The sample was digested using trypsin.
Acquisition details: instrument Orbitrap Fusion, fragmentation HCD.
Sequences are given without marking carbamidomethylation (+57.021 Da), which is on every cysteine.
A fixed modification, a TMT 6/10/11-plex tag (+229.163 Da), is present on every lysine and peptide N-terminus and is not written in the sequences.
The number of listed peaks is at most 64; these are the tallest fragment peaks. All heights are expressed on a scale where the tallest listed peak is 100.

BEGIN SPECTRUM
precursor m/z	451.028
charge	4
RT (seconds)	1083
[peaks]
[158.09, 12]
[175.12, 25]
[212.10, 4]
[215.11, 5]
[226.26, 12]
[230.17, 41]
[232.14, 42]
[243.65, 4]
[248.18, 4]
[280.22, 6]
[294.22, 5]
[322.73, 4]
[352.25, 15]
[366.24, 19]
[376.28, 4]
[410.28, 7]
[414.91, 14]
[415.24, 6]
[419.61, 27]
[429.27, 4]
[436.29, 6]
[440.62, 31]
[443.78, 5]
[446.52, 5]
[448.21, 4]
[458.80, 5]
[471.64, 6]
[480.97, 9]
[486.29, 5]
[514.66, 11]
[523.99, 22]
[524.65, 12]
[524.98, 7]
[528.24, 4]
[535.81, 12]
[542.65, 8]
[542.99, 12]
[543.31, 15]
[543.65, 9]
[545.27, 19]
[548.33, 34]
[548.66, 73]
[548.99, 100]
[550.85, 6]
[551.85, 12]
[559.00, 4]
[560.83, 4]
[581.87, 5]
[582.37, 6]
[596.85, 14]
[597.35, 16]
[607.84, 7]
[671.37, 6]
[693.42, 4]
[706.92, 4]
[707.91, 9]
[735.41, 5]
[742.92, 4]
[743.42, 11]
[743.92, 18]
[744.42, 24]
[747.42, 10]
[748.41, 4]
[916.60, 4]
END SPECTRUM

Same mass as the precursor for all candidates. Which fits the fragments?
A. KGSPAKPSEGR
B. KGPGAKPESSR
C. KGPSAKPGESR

A (KGSPAKPSEGR). The counts of b and y ions that match are 12 for A, 4 for B and 7 for C.

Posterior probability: 99%
Identified fragments: 175.12 (y1), 232.14 (y2), 448.21 (y4), 545.27 (y5), 535.81 (y8++), 607.84 (y10++), 294.22 (b1++), 322.73 (b2++), 366.24 (b3++), 419.61 (b6+++), 480.97 (b8+++), 523.99 (b9+++), 158.09 (y1-NH3), 215.11 (y2-NH3), 528.24 (y5-NH3), 446.52 (precursor-H2O++++), 230.17 (tag ion)